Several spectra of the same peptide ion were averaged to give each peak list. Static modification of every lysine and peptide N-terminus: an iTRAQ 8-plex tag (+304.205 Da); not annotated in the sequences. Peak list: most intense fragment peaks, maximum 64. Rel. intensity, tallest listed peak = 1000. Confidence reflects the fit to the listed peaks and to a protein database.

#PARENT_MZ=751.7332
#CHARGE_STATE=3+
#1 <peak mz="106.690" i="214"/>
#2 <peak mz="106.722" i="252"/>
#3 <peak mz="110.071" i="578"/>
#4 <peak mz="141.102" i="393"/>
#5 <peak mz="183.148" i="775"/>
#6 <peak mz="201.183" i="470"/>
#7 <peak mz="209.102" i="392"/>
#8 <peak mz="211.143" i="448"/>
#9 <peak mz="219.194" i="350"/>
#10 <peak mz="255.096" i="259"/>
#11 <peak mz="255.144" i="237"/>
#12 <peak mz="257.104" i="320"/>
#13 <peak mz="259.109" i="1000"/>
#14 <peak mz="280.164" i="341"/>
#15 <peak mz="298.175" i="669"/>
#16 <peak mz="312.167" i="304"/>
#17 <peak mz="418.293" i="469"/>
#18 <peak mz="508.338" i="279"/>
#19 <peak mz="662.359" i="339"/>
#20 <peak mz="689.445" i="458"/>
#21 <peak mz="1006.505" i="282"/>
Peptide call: LTGITGGDQ[+0.9840]VAAAMGIYGPR
Match probability: 0.60
Not ruled out: anything else [0.40]
Peak identities: 255.144 y2-NH3, 312.167 y3-NH3, 418.293 b1, 662.359 y6, 689.445 b4, 1006.505 y10

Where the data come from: Taxon: Arabidopsis thaliana. Acquired with HCD fragmentation.